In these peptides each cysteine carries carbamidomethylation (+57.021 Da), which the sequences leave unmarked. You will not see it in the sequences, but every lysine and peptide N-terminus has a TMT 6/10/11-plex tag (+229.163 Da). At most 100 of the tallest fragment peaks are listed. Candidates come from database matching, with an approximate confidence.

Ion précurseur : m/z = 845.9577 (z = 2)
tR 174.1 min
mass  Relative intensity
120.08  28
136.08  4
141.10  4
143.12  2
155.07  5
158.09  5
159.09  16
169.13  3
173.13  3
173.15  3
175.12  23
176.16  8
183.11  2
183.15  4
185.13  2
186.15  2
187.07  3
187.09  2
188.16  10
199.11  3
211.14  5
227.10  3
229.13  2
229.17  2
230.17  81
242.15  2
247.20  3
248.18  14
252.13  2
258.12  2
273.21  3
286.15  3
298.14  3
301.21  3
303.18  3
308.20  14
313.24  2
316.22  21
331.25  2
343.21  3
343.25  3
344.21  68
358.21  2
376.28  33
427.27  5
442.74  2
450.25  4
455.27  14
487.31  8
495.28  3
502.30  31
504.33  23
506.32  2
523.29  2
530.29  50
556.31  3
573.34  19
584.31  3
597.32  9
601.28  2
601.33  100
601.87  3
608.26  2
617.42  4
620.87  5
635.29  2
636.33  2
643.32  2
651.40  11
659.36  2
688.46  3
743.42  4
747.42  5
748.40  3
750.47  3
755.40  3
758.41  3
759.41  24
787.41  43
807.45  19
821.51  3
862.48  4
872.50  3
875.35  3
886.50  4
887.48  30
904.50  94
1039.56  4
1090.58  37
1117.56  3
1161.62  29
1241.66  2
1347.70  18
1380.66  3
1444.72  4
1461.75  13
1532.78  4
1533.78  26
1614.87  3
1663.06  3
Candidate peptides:
1. NWAWPPIFFGAR	99%
Modifications: only the fixed ones
Calculated monoisotopic mass: 1689.8983 Da
Mass error: +1.5 ppm
Share of listed intensity explained: 72%
Bonds covered: 9 of 11
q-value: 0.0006
Protein: Translocator protein (TSPO, P30536)
Measured neutral mass: 1689.901 Da
Residues whose order the peaks leave open: P6-I7, G10-A11
Assigned peaks: 120.08 (Imm-F); 158.09 (y1-NH3); 159.09 (Imm-W); 175.12 (y1); 183.15 (int. PI-CO); 211.14 (int. PI); 229.13 (y2-NH3); 230.17 (whole tag); 258.12 (int. WA); 286.15 (y3-NH3); 303.18 (y3); 308.20 (int. PPI); 316.22 (a1); 344.21 (b1); 358.21 (int. PIF); 450.25 (y4); 455.27 (int. PPIF); 502.30 (a2); 530.29 (b2); 573.34 (a3); 584.31 (b3-NH3); 597.32 (y5); 601.33 (b3); 659.36 (int. PPIFFG); 759.41 (a4); 787.41 (b4); 807.45 (y7); 887.48 (y8-NH3); 904.50 (y8); 1090.58 (y9); 1161.62 (y10); 1241.66 (b8); 1347.70 (y11)

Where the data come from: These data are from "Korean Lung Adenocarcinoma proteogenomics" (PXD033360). organism=Homo sapiens. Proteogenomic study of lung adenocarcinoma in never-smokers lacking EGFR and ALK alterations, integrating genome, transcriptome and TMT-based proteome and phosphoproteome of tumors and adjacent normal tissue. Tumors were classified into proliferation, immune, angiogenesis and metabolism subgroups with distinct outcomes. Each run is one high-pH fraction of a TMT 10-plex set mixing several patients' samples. Sample details: material: lung tissue; clinical group: never-smoker lung adenocarcinoma without EGFR or ALK alteration; extract: tryptic peptides, high-pH reversed-phase fraction, global proteome; fraction: 10. enzyme=trypsin. For these measurements the instrument was Q Exactive and fragmentation was done by HCD.